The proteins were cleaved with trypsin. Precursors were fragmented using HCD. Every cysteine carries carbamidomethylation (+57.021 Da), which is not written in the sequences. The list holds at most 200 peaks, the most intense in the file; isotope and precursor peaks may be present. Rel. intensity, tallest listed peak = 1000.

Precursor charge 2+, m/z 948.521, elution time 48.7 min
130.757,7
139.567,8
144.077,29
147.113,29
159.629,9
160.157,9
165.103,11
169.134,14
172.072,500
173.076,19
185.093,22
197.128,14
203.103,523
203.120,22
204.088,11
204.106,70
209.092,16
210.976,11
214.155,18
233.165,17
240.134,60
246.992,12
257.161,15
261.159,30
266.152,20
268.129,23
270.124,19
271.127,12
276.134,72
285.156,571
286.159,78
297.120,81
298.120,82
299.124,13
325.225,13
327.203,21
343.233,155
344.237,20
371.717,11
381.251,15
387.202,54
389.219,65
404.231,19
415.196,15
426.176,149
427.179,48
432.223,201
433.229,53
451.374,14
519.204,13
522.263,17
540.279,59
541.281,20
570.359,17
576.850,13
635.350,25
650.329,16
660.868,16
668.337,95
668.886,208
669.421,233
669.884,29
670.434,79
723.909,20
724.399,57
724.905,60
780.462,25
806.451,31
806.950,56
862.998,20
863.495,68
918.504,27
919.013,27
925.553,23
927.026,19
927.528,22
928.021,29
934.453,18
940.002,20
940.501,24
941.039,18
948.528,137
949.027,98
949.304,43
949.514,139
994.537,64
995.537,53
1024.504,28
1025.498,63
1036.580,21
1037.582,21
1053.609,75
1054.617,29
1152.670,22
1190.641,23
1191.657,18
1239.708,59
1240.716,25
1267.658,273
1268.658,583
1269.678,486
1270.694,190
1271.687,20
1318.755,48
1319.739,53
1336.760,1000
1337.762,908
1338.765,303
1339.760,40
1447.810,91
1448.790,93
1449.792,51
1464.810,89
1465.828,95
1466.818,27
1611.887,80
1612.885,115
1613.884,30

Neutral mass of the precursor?
Evaluating 2 × (m/z − 1.00728) gives 1895.027 Da.

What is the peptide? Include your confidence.
#1 [Carbamyl]-QIFQPSVQQQPTKPVK (99%)

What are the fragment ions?
a_1 (144.077), y_1 (147.113), int. PV-CO (169.134), b_1 (172.072), b_1 isotope (173.076), int. PS (185.093), int. PV (197.128), int. IF-CO (233.165), a_2 (257.161), int. IF (261.159), b_2-NH3 (268.129), int. FQ (276.134), b_2 (285.156), b_2 isotope (286.159), y_3-H2O (325.225), int. PTK (327.203), y_3 (343.233), y_3 isotope (344.237), int. IFQ (389.219), a_3 (404.231), b_3-NH3 (415.196), b_3 (432.223), b_3 isotope (433.229), int. PSVQQ (540.279), int. PSVQQ isotope (541.281), y_10²⁺ (576.850), int. PSVQQQ (668.337), y_12²⁺ (668.886), y_6 (669.421), y_13-H2O²⁺ (723.909), y_13-NH3²⁺ (724.399), y_13-NH3²⁺ isotope (724.905), y_7-NH3 (780.462), y_14²⁺ (806.451), y_14²⁺ isotope (806.950), y_15²⁺ (862.998), y_8 (925.553), prec-NH3²⁺ (940.002), prec-NH3²⁺ isotope (940.501), y_9-NH3 (1036.580), y_9-NH3 isotope (1037.582), y_9 (1053.609), y_9 isotope (1054.617), y_10 (1152.670), y_11 (1239.708), y_11 isotope (1240.716), y_12-H2O (1318.755), y_12-NH3 (1319.739), y_12 (1336.760), y_12 isotope (1337.762), y_12 2nd isotope (1338.765), y_12 3rd isotope (1339.760), y_13-NH3 (1447.810), y_13 (1464.810), y_14 (1611.887), y_14 isotope (1612.885), y_14 2nd isotope (1613.884)

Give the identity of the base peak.
Identity of m/z 1336.760: y_12 - the last 12 residues (PSVQQQPTKPVK), charge 1+.